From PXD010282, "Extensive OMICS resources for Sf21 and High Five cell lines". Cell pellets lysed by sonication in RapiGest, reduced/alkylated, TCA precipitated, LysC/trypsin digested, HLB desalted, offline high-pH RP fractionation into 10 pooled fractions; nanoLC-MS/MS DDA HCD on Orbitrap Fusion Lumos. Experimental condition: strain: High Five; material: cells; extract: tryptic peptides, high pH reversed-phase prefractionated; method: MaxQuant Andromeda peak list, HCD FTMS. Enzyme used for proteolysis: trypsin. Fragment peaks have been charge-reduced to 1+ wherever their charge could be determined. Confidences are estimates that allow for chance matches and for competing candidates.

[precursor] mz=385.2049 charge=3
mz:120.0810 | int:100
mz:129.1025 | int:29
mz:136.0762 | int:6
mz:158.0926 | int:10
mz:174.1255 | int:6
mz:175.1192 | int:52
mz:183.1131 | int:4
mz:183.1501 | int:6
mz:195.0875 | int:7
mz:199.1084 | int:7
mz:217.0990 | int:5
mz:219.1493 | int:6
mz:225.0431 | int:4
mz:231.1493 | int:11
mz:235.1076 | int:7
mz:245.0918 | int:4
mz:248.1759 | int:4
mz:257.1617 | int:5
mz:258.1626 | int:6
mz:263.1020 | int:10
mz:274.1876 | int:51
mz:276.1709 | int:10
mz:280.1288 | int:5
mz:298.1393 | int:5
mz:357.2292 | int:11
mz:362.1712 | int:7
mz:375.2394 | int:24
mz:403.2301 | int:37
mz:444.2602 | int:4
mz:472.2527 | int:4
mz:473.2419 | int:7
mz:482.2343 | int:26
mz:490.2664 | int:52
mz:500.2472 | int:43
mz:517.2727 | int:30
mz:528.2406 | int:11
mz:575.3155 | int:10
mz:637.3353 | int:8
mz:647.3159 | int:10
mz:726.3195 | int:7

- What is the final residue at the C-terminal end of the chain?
  R (arginine).

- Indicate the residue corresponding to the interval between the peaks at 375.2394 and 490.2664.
  The gap is 115.0270, which matches aspartate (D), residue mass 115.0269.

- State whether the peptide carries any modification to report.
  No modifications to list.

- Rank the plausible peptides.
  KFVDFNEVR (confidence 99%)

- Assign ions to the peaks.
  y1 (175.1192) | y2 (274.1876) | y3 (403.2301) | y4 (517.2727) | b2 (276.1709) | b3 (375.2394) | b4 (490.2664) | b5 (637.3353) | y1-NH3 (158.0926) | y2-NH3 (257.1617) | y4-NH3 (500.2472) | y5-NH3 (647.3159) | b2-H2O (258.1626) | b3-H2O (357.2292) | b4-H2O (472.2527) | b4-NH3 (473.2419) | a2 (248.1759) | internal DF-CO (235.1076) | internal DF (263.1020) | internal FVD (362.1712) | immonium F (120.0810)

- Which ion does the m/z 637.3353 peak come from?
  That peak, m/z 637.3353, is b5: the first 5 residues (KFVDF), charge 1+.

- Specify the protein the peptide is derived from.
  Dynamin (LOC118263130, A0A9R0CVM1, Spodoptera frugiperda), residues 91 to 99; the same sequence is also encoded elsewhere (other genes: 3).

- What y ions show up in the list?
  y1, y2, y3 and y4.

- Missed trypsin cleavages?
  1, on the C-terminal side of K1.